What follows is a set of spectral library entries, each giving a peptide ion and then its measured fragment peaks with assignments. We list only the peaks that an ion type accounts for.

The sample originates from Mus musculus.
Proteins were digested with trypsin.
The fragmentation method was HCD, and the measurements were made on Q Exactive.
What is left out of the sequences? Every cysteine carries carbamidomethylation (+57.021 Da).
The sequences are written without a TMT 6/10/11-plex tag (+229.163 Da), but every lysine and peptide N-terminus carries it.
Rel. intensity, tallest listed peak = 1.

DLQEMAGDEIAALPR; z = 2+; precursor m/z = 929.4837
104.053; 0.04 imm M
112.087; 0.05 imm R-NH3
158.092; 0.10 y1-NH3
173.056; 0.04 int(GD)
175.119; 0.22 y1
230.170; 0.49 whole tag
244.092; 0.07 int(AGD)
245.076; 0.05 int(DE)
255.145; 0.29 y2-NH3
256.165; 0.04 int(IAA)
272.171; 0.28 y2
302.098; 0.04 int(GDE)
345.197; 1.00 b1
373.135; 0.04 int(AGDE)
385.207; 0.05 int(EIAA)
385.255; 0.07 y3
430.286; 0.18 a2
456.293; 0.06 y4
458.281; 0.27 b2
527.330; 0.05 y5
558.343; 0.08 a3
586.339; 0.43 b3
640.414; 0.16 y6
687.385; 0.11 a4
715.382; 0.44 b4
769.456; 0.38 y7
846.421; 0.21 b5
917.459; 0.14 b6
920.974; 0.06 parent-NH3^2
941.505; 0.09 y9
1012.542; 0.09 y10
1089.509; 0.14 b8
1143.582; 0.10 y11
1218.552; 0.15 b9
1272.624; 0.05 y12
1273.626; 0.06 y12+i
1383.667; 0.05 y13-NH3
1513.764; 0.07 y14
1514.766; 0.07 y14+i
P(correct): 0.99

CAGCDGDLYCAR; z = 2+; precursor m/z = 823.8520
112.087; 0.06 imm R-NH3
133.043; 0.13 imm C(cam)
136.076; 0.31 imm Y
157.108; 0.02 y1-H2O
158.093; 0.17 y1-NH3
175.119; 0.41 y1
204.080; 0.11 int(CA-CO)
229.129; 0.04 y2-NH3
230.170; 0.73 whole tag
232.075; 0.09 int(CA)
246.156; 0.10 y2
276.065; 0.03 int(CD)
324.101; 0.06 int(YC)
362.206; 0.42 a1
389.161; 0.25 y3-NH3
390.201; 0.64 b1
406.187; 0.08 y3
433.244; 0.10 a2
437.186; 0.04 int(LYC)
448.115; 0.02 int(CDGD)
461.238; 0.18 b2
518.260; 0.13 b3
552.224; 0.06 y4-NH3
569.251; 0.06 y4
650.296; 0.10 a4
665.309; 0.03 y5-NH3
678.291; 0.11 b4
682.334; 1.00 y5
793.318; 0.39 b5
850.338; 0.05 b6
854.383; 0.47 y7
965.366; 0.71 b7
969.416; 0.04 y8
1078.451; 0.13 b8
1186.459; 0.07 y10
1241.509; 0.04 b9
1242.522; 0.05 b9+i
1257.499; 0.06 y11
P(correct): 0.99

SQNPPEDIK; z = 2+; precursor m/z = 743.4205
101.071; 0.04 imm Q
227.102; 0.03 int(PE)
230.171; 1.00 whole tag
289.208; 0.10 a1
317.203; 0.26 b1
342.129; 0.03 int(PED)
376.276; 0.58 y1
415.744; 0.03 y5^2
417.267; 0.10 a2
427.250; 0.06 b2-H2O
439.183; 0.20 int(PPED)
445.262; 0.36 b2
464.272; 0.09 y6^2
489.361; 0.73 y2
531.310; 0.31 a3
542.278; 0.08 b3-NH3
559.305; 0.55 b3
604.388; 0.11 y3
656.356; 0.08 b4
733.429; 0.04 y4
734.908; 0.08 parent-NH3^2
830.482; 0.17 y5
882.447; 0.03 b6
909.518; 0.03 y6-H2O
927.537; 0.45 y6
997.480; 0.19 b7
P(correct): 0.99

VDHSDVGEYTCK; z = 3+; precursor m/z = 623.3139
102.055; 0.03 imm E
110.072; 0.34 imm H
136.076; 0.23 imm Y
187.072; 0.05 int(GE)
203.067; 0.02 int(SD)
230.170; 0.41 whole tag
237.124; 0.05 int(YT-CO)
247.107; 0.04 int(YT-H2O)
265.119; 0.04 int(YT)
268.656; 0.04 y2^2
282.161; 0.05 b3-H2O^2
291.166; 0.35 b3^2
301.243; 0.04 a1
319.182; 0.03 y3^2
325.677; 0.12 b4-H2O^2
329.239; 0.06 b1
334.682; 0.15 b4^2
376.276; 0.38 y1
383.190; 0.42 b5-H2O^2
392.196; 1.00 b5^2
432.725; 0.02 b6-H2O^2
441.730; 0.09 b6^2
444.266; 0.64 b2
461.235; 0.07 b7-H2O^2
470.241; 0.25 b7^2
534.763; 0.10 b8^2
536.307; 0.39 y2
553.330; 0.03 a3
581.324; 0.14 b3
637.354; 0.30 y3
668.356; 0.04 b4
765.372; 0.02 b5-H2O
783.384; 0.17 b5
800.418; 0.12 y4
882.452; 0.02 b6
939.477; 0.02 b7
986.482; 0.07 y6
P(correct): 0.99

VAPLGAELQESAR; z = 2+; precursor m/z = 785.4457
102.055; 0.04 imm E
158.093; 0.06 y1-NH3
175.119; 0.19 y1
201.087; 0.10 int(AE)
217.082; 0.03 int(ES)
230.170; 1.00 whole tag
246.156; 0.03 y2
258.109; 0.03 int(QE)
301.244; 0.37 a1
329.239; 0.53 b1
333.188; 0.17 y3
372.281; 0.08 a2
400.276; 0.32 b2
444.220; 0.04 y4-H2O
462.230; 0.09 y4
468.247; 0.03 int(PLGAE)
610.412; 0.06 b4
667.434; 0.06 b5
703.373; 0.09 y6
738.469; 0.04 b6
867.514; 0.09 b7
960.475; 0.06 y9
980.599; 0.03 b8
1073.556; 0.03 y10
1170.613; 0.16 y11
1241.652; 0.10 y12
P(correct): 0.99

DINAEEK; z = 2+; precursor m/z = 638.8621
230.170; 1.00 whole tag
345.197; 0.96 b1
376.276; 0.37 y1
430.288; 0.18 a2
458.282; 0.19 b2
487.308; 0.04 y2-H2O
505.320; 0.27 y2
544.330; 0.06 a3
572.325; 0.30 b3
615.367; 0.09 a4
616.353; 0.05 y3-H2O
629.858; 0.03 parent-H2O^2
630.351; 0.05 parent-NH3^2
634.361; 0.13 y3
643.362; 0.20 b4
705.398; 0.14 y4
744.409; 0.07 a5
772.404; 0.20 b5
802.416; 0.05 y5-NH3
819.435; 0.17 y5
901.447; 0.12 b6
932.525; 0.15 y6
P(correct): 0.98